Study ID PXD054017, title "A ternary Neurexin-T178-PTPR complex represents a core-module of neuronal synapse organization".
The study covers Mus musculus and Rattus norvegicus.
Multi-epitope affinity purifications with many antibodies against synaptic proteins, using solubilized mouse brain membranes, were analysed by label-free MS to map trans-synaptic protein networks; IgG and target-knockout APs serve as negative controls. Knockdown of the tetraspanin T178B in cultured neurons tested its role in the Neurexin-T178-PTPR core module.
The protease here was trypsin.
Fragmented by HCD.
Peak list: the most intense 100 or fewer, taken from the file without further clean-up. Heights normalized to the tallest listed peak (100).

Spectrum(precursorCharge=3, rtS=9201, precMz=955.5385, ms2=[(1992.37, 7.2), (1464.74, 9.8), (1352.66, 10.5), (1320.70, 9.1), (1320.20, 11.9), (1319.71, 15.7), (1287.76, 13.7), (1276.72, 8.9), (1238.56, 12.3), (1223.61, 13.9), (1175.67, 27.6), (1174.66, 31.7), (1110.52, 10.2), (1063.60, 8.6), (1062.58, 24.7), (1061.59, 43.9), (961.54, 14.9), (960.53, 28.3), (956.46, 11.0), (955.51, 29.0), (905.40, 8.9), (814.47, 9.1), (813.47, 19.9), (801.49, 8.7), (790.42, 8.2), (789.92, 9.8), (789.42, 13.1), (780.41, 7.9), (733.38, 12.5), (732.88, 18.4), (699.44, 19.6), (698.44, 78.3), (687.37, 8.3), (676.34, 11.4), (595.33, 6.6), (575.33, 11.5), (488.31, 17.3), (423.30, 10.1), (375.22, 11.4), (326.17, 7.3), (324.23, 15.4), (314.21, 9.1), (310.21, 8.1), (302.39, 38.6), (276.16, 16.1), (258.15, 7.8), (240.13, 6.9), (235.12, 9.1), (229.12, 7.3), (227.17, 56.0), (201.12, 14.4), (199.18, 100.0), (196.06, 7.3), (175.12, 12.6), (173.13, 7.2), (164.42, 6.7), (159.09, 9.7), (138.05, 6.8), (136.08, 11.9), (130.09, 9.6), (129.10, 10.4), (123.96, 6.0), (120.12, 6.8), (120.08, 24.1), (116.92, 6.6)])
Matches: {"LLSDSTC(cam)LPHVIQLLLTFDPILVEK": "90%"}
Chemical formula: C132H218N30O38S
Protein match: DnaJ heat shock protein family (Hsp40) member C13 (Dnajc13, D4AFX7)
Protein positions: 1082-1106
Organism: Mus musculus
Observed mass: 2863.594 Da
Order not shown by the fragments: D4-V11, I12-Q13, P20-I21, E24-K25
Annotated peaks: 276.16 y2 | 375.22 y3 | 488.31 y4 | 698.44 y6 | 813.47 y7 | 960.53 y8 | 1061.59 y9 | 1174.66 y10 | 1287.76 y11 | 1319.71 y23²⁺ | 227.17 b2 | 314.21 b3 | 1223.61 b11 | 1464.74 b13 | 732.88 b13²⁺ | 789.42 b14²⁺ | 129.10 y1-H2O | 130.09 y1-NH3 | 258.15 y2-H2O | 780.41 b14-H2O²⁺ | 199.18 a2 | 173.13 internal LS-CO | 201.12 internal LS | 229.12 internal VE | 235.12 internal PH | 324.23 internal PIL | 326.17 internal DPI | 423.30 internal PILV | 575.33 internal PHVIQ | 120.08 imm(F) | 699.44 y6+i | 733.38 b13²⁺+i | 789.92 b14²⁺+i | 790.42 b14²⁺+2i | 814.47 y7+i | 961.54 y8+i | 1062.58 y9+i | 1063.60 y9+2i | 1175.67 y10+i | 1320.20 y23²⁺+i | 1320.70 y23²⁺+2i